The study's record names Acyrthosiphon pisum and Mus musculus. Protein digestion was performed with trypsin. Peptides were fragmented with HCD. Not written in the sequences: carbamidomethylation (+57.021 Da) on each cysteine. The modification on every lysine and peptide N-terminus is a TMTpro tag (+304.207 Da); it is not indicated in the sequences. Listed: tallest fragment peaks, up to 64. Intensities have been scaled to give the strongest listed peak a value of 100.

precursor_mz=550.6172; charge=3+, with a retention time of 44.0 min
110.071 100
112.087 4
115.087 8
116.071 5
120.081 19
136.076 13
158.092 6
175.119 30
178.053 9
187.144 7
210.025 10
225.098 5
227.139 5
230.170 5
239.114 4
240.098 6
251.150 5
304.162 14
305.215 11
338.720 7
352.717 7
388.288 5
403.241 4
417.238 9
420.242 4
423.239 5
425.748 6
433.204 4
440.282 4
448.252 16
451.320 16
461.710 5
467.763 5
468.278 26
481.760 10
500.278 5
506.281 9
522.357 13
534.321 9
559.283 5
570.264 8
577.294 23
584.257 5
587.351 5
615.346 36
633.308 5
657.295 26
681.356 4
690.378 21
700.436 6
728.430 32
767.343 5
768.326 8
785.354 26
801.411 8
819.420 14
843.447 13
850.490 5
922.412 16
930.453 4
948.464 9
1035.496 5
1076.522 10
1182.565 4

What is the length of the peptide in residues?
The peptide has 10 residues.

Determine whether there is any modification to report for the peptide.
No, none.

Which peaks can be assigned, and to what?
175.119 (y1), 304.162 (y2), 433.204 (y3), 570.264 (y4), 657.295 (y5), 785.354 (y6), 922.412 (y7), 461.710 (y7 2+), 1035.496 (y8), 1182.565 (y9), 468.278 (b1), 615.346 (b2), 728.430 (b3), 158.092 (y1-NH3), 767.343 (y6-H2O), 768.326 (y6-NH3), 440.282 (a1), 587.351 (a2), 700.436 (a3), 225.098 (internal SH), 251.150 (internal LH), 110.071 (imm. H), 112.087 (imm. R-NH3), 120.081 (imm. F), 136.076 (imm. Y), 305.215 (whole tag)

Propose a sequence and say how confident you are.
{"YFLHQSHEER": "99%"}